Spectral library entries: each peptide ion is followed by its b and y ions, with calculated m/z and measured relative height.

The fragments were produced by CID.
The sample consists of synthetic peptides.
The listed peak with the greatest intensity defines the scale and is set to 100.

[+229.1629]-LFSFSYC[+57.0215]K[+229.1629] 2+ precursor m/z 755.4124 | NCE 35
343.254 | 60 = b1 / 376.276 | 22 = y1 / 490.323 | 48 = b2 / 536.306 | 37 = y2 / 577.355 | 40 = b3 / 584.289 | 1 = y7²⁺ / 699.370 | 40 = y3 / 724.423 | 30 = b4 /
786.402 | 63 = y4 / 811.455 | 27 = b5 / 933.470 | 42 = y5 / 974.518 | 13 = b6 / 1020.502 | 83 = y6 / 1134.549 | 13 = b7 / 1167.571 | 100 = y7

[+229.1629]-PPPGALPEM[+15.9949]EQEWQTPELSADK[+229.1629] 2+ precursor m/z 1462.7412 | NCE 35
491.303 | 4 = y2 / 562.340 | 7 = y3 / 578.350 | 7 = b4 / 649.372 | 41 = y4 / 762.471 | 74 = b6 / 988.567 | 100 = b8 / 1089.599 | 37 = y8 / 1135.602 | 4 = b9 /
1202.581 | 4 = y19²⁺ / 1217.657 | 15 = y9 / 1264.645 | 7 = b10 / 1299.633 | 7 = y21²⁺ / 1392.703 | 4 = b11 / 1403.737 | 26 = y10 / 1521.746 | 11 = b12 / 1532.779 | 4 = y11 /
1660.838 | 7 = y12 / 1707.825 | 7 = b13 / 1789.881 | 4 = y13 / 1835.884 | 11 = b14 / 1936.916 | 15 = y14

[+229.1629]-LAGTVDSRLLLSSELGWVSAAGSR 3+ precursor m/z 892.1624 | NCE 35
343.254 | 3 = b1 / 414.291 | 2 = b2 / 461.247 | 1 = y5 / 515.298 | 2 = b8²⁺ / 548.279 | 1 = y6 / 572.361 | 2 = b4 / 628.382 | 2 = b10²⁺ / 647.347 | 2 = y7 /
653.823 | 1 = y13²⁺ / 671.429 | 3 = b5 / 684.924 | 2 = b11²⁺ / 710.365 | 2 = y14²⁺ / 766.907 | 1 = y15²⁺ / 771.956 | 3 = b13²⁺ / 786.456 | 44 = b6 / 823.449 | 2 = y16²⁺ /
833.426 | 2 = y8 / 836.478 | 9 = b14²⁺ / 873.488 | 4 = b7 / 901.500 | 1 = y17²⁺ / 921.530 | 2 = b16²⁺ / 945.016 | 100 = y18²⁺ / 1002.529 | 1 = y19²⁺ / 1003.532 | 5 = y10 /
1014.570 | 5 = b17²⁺ / 1052.063 | 2 = y20²⁺ / 1064.104 | 5 = b18²⁺ / 1102.587 | 2 = y21²⁺ / 1107.620 | 2 = b19²⁺ / 1131.098 | 4 = y22²⁺ / 1132.575 | 1 = y11 / 1166.616 | 10 = y23²⁺ /
1178.657 | 1 = b21²⁺ / 1219.607 | 2 = y12 / 1250.684 | 3 = b23²⁺ / 1306.639 | 2 = y13 / 1419.723 | 1 = y14

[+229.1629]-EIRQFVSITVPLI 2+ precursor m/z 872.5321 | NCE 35
342.239 | 18 = y3 / 359.213 | 2 = b1 / 441.307 | 4 = y4 / 472.297 | 1 = b2 / 501.800 | 2 = b6²⁺ / 542.355 | 5 = y5 / 545.316 | 6 = b7²⁺ / 601.858 | 12 = b8²⁺ /
628.398 | 14 = b3 / 652.382 | 69 = b9²⁺ / 655.439 | 4 = y6 / 693.429 | 100 = y12²⁺ / 701.916 | 94 = b10²⁺ / 742.471 | 10 = y7 / 750.443 | 27 = b11²⁺ / 756.457 | 4 = b4 /
806.985 | 50 = b12²⁺ / 841.539 | 24 = y8 / 903.525 | 1 = b5 / 1002.593 | 7 = b6 / 1089.625 | 2 = b7 / 1202.709 | 8 = b8 / 1272.767 | 2 = y11 / 1303.757 | 8 = b9 /
1385.851 | 4 = y12 / 1402.826 | 70 = b10

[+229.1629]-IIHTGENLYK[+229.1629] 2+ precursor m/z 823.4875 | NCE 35
343.254 | 51 = b1 / 376.276 | 36 = y1 / 440.758 | 3 = b6²⁺ / 456.338 | 56 = b2 / 476.769 | 8 = y6²⁺ / 497.780 | 4 = b7²⁺ / 539.339 | 30 = y2 / 554.322 | 2 = b8²⁺ /
593.397 | 36 = b3 / 595.822 | 13 = y8²⁺ / 635.853 | 5 = b9²⁺ / 652.423 | 33 = y3 / 694.445 | 23 = b4 / 751.466 | 13 = b5 / 766.466 | 40 = y4 / 880.509 | 32 = b6 /
895.509 | 13 = y5 / 952.530 | 74 = y6 / 994.552 | 17 = b7 / 1053.578 | 82 = y7 / 1107.636 | 18 = b8 / 1190.637 | 100 = y8 / 1270.699 | 20 = b9 / 1303.721 | 55 = y9

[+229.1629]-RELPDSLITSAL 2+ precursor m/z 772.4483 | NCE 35
386.271 | 7 = b1 / 391.219 | 5 = y4 / 464.258 | 13 = b6²⁺ / 504.303 | 3 = y5 / 515.314 | 13 = b2 / 520.801 | 55 = b7²⁺ / 577.343 | 67 = b8²⁺ / 627.866 | 43 = b9²⁺ /
628.398 | 50 = b3 / 671.382 | 60 = b10²⁺ / 704.419 | 7 = y7 / 706.901 | 90 = b11²⁺ / 840.478 | 100 = b5 / 916.499 | 8 = y9 / 927.510 | 8 = b6 / 1029.583 | 5 = y10 /
1040.594 | 28 = b7 / 1153.678 | 40 = b8 / 1254.725 | 10 = b9 / 1341.758 | 2 = b10

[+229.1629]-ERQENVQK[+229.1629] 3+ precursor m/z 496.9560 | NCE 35
188.642 | 5 = y1²⁺ / 258.161 | 15 = b2²⁺ / 302.205 | 5 = y3²⁺ / 322.190 | 15 = b3²⁺ / 359.213 | 20 = b1 / 376.276 | 90 = y1 / 386.711 | 62 = b4²⁺ / 423.748 | 10 = y5²⁺ /
443.733 | 45 = b5²⁺ / 504.334 | 73 = y2 / 515.314 | 15 = b2 / 557.296 | 45 = b7²⁺ / 565.828 | 100 = y7²⁺ / 603.403 | 32 = y3 / 643.372 | 2 = b3 / 717.446 | 30 = y4 /
886.458 | 5 = b5 / 974.547 | 2 = y6 / 985.526 | 5 = b6

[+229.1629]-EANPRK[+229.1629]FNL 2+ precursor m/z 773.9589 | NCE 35
359.213 | 11 = b1 / 430.250 | 6 = b2 / 502.316 | 8 = y6²⁺ / 544.293 | 21 = b3 / 559.338 | 3 = y7²⁺ / 577.856 | 4 = b6²⁺ / 594.856 | 88 = y8²⁺ / 641.346 | 2 = b4 /
651.390 | 13 = b7²⁺ / 708.412 | 100 = b8²⁺ / 750.471 | 15 = y4 / 797.447 | 5 = b5 / 1003.625 | 16 = y6 / 1117.668 | 5 = y7 / 1188.705 | 10 = y8 / 1301.773 | 2 = b7

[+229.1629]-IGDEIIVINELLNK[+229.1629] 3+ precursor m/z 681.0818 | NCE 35
358.747 | 1 = y4²⁺ / 376.276 | 28 = y1 / 480.290 | 3 = y6²⁺ / 490.319 | 100 = y2 / 536.832 | 3 = y7²⁺ / 586.366 | 17 = y8²⁺ / 603.403 | 52 = y3 / 644.345 | 1 = b4 /
699.450 | 6 = y10²⁺ / 716.487 | 14 = y4 / 757.429 | 7 = b5 / 845.529 | 4 = y5 / 870.513 | 20 = b6 / 959.572 | 7 = y6 / 969.582 | 27 = b7 / 1072.656 | 1 = y7 /
1082.666 | 21 = b8 / 1196.709 | 1 = b9 / 1325.751 | 3 = b10